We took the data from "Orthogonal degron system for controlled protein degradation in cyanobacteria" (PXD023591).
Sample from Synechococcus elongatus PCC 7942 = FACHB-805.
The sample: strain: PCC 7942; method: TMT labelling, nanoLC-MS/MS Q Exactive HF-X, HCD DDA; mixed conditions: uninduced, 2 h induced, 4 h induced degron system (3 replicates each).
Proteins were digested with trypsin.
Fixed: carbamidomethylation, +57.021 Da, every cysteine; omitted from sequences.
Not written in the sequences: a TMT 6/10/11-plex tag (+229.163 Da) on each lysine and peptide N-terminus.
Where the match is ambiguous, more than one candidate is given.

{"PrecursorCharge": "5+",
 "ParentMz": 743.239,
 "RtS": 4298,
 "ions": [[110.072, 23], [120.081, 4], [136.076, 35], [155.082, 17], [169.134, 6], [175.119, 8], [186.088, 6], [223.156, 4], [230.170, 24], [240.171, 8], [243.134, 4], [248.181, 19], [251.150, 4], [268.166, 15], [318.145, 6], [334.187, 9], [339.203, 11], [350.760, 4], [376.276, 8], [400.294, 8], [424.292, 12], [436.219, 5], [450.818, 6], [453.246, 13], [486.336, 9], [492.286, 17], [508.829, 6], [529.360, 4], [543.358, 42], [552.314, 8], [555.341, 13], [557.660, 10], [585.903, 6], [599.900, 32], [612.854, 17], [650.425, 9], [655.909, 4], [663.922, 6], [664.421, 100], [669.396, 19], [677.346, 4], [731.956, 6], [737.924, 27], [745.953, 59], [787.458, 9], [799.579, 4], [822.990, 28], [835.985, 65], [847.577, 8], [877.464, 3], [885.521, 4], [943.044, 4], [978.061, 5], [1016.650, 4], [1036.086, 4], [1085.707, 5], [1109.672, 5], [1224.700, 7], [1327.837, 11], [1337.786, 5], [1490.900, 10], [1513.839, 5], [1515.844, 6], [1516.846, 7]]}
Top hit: KLVTANLEYPGLANVPVHLDFDKNK
Assignment confidence: high
Calculated monoisotopic mass: 3711.1535 Da; Bond coverage: 19 of 24; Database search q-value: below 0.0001; Source protein: Small ribosomal subunit protein uS4 (rpsD, Q31N52); Taxon: Synechococcus elongatus; Precursor neutral mass: 3711.159 Da
Identified fragments: y1 at 376.276, y3 at 847.577, y3^2 at 424.292, y5 at 1109.672, y5^2 at 555.341, y6 at 1224.700, y6^2 at 612.854, y7 at 1337.786, y7^2 at 669.396, y8^2 at 737.924, y8^3 at 492.286, y9^2 at 787.458, y10^2 at 835.985, y10^3 at 557.660, y11^2 at 885.521, y13^2 at 978.061, b2^2 at 350.760, b3 at 799.579, b3^2 at 400.294, b4^2 at 450.818, b5^2 at 486.336, b6 at 1085.707, b6^2 at 543.358, b7^2 at 599.900, b8 at 1327.837, b8^2 at 664.421, b9 at 1490.900, b9^2 at 745.953, b11^2 at 822.990, b8-NH3^2 at 655.909, internal PG at 155.082, internal AN at 186.088, internal HL-CO at 223.156, internal LE at 243.134, internal HL at 251.150, internal PGL at 268.166, internal YPG at 318.145, internal PVH at 334.187, internal PGLA at 339.203, internal PGLAN at 453.246, internal PGLANV at 552.314, imm. H at 110.072, imm. F at 120.081, imm. Y at 136.076, intact tag at 230.170